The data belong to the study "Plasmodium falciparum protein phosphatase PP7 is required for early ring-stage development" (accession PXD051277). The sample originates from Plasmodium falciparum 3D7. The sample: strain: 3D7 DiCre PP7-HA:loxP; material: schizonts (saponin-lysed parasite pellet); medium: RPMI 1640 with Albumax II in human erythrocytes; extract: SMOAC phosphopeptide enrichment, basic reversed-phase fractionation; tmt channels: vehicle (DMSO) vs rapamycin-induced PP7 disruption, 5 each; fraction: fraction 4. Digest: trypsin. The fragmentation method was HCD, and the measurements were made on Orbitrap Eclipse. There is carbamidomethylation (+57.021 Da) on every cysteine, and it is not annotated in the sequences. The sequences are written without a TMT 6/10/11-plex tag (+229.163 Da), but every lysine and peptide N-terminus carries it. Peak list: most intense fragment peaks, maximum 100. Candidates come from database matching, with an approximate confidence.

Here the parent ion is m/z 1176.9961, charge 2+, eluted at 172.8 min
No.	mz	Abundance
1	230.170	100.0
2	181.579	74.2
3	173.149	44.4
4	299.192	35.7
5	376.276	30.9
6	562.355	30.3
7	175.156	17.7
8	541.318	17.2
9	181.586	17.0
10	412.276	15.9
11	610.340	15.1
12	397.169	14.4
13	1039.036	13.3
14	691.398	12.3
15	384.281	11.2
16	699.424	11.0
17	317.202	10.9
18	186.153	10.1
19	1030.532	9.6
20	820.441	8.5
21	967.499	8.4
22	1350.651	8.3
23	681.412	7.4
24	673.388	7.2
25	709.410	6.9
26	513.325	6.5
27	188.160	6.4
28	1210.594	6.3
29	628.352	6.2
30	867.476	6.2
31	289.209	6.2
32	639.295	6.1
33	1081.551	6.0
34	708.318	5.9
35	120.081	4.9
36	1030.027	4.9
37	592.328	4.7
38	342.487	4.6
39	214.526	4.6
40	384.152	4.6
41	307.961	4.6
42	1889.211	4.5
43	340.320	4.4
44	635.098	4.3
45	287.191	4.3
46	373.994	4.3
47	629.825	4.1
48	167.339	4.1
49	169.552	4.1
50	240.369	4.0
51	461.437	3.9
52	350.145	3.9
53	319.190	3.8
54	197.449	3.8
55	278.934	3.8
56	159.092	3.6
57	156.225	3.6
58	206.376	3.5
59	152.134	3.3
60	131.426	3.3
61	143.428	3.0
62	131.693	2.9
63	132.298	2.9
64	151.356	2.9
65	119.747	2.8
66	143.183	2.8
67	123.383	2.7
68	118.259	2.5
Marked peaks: 376.276 -> y1 +K, 562.355 -> y2 +W, 691.398 -> y3 +E, 820.441 -> y4 +E, 1081.551 -> y6 +NF, 1210.594 -> y7 +E, 397.169 -> b1 +S[+79.9663], 639.295 -> b3 +IE, 673.388 -> y3-H2O, 1350.651 -> y9-H3PO4, 412.276 -> b2-H3PO4, 541.318 -> b3-H3PO4, 708.318 -> b4-H3PO4, 120.081 -> imm(F), 159.092 -> imm(W), 230.170 -> whole tag
Proposed peptide: S[+79.9663]IES[+79.9663]VAS[+79.9663]ENFEEWK - 99%
Modified residues: phosphorylation on S1, phosphorylation on S4 and phosphorylation on S7
Formula: C89[13C]8H150N19[15N]2O40P3
Precursor mass error: +0.2 ppm
Share of listed intensity explained: 38%
Protein match: Uncharacterized protein (PF3D7_0714200, Q8IBV5)
Residues: 692-705